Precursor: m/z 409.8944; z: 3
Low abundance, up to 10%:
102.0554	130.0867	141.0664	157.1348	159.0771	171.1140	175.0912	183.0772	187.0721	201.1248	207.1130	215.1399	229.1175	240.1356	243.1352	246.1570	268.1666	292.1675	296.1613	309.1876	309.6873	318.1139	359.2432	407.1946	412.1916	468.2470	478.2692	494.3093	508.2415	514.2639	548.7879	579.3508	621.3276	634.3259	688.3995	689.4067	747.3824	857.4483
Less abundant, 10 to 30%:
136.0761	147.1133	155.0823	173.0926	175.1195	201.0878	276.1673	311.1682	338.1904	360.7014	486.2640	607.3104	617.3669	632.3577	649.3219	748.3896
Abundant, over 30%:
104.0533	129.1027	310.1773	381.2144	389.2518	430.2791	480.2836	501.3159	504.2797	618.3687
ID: LEKDYVVAYK
Probability correct: 99%
Formula: C58H90N12O17 | Mass error: +5.4 ppm | Bonds covered: 7 of 9 | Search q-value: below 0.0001 | Taxon: Nitratidesulfovibrio vulgaris
Identified fragments: y1 = 147.1133, y2 = 310.1773, y3 = 381.2144, y4 = 480.2836, y5 = 579.3508, y7 = 857.4483, b2 = 243.1352, b5 = 649.3219, b6 = 748.3896, y1-H2O = 129.1027, y1-NH3 = 130.0867, y2-H2O = 292.1675, y9-H2O²⁺ = 548.7879, b4-H2O = 468.2470, a2 = 215.1399, a5 = 621.3276, int KDY = 407.1946, Imm-E = 102.0554, Imm-Y = 136.0761

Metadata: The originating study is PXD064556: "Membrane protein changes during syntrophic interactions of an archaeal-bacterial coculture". Species listed for the study: Nitratidesulfovibrio vulgaris str. Hildenborough and Methanococcus maripaludis S2. Conditions of this sample: material: whole cells; medium: CCMA medium, anaerobic, 37 °C; time: stationary phase. Peptides were generated by digestion with trypsin. MS/MS on Orbitrap Exploris 480, fragmentation by HCD.